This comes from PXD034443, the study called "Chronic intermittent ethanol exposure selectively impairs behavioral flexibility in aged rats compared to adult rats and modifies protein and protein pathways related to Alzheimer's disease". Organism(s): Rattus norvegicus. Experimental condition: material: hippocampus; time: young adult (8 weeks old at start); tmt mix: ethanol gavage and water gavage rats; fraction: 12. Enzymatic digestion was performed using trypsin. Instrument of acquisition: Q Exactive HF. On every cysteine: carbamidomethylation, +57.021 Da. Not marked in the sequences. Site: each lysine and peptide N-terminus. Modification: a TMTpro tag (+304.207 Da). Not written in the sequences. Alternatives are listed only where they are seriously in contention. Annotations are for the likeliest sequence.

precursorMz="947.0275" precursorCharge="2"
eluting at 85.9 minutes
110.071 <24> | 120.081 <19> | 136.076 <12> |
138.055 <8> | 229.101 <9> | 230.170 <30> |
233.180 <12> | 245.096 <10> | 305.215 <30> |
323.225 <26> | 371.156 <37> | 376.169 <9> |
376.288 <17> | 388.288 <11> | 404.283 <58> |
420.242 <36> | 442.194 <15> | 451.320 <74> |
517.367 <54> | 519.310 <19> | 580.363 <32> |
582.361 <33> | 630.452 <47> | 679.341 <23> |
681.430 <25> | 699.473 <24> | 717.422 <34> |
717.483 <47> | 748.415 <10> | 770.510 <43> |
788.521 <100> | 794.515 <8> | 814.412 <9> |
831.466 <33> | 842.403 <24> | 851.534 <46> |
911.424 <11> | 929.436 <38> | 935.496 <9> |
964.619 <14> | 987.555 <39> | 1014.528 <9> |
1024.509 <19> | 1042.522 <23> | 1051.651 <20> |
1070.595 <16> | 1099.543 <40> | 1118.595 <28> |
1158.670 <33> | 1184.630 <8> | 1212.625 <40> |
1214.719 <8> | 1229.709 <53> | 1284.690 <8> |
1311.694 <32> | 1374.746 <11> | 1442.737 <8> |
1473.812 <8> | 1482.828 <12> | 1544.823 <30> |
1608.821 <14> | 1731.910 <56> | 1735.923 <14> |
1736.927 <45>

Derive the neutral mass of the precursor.
In daltons, 1892.040, from (m/z − 1.00728) × 2.

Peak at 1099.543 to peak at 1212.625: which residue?
Difference 113.082, in line with leucine or isoleucine (L/I) (residue mass 113.084).

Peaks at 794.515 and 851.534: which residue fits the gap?
Gap 57.019: glycine (G), residue mass 57.021.

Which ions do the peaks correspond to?
451.320 = y_1; 851.534 = y_5; 1099.543 = b_7; 1212.625 = b_8; 929.436 = b_5; 420.242 = b_1; 582.361 = y_2; 1311.694 = b_9; 305.215 = whole tag; 681.430 = y_3; 842.403 = b_4; 679.341 = b_3; 1042.522 = b_6; 1051.651 = y_7; 519.310 = b_2; 1024.509 = b_6-H2O; 964.619 = y_6; 136.076 = imm. Y; 911.424 = b_5-H2O; 1374.746 = y_9; 1014.528 = a_6; 814.412 = a_4; 1184.630 = a_8; 1214.719 = y_8; 794.515 = y_4; 1473.812 = y_10; 1442.737 = b_10

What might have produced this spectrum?
DVCYSIGLVMK [almost certain]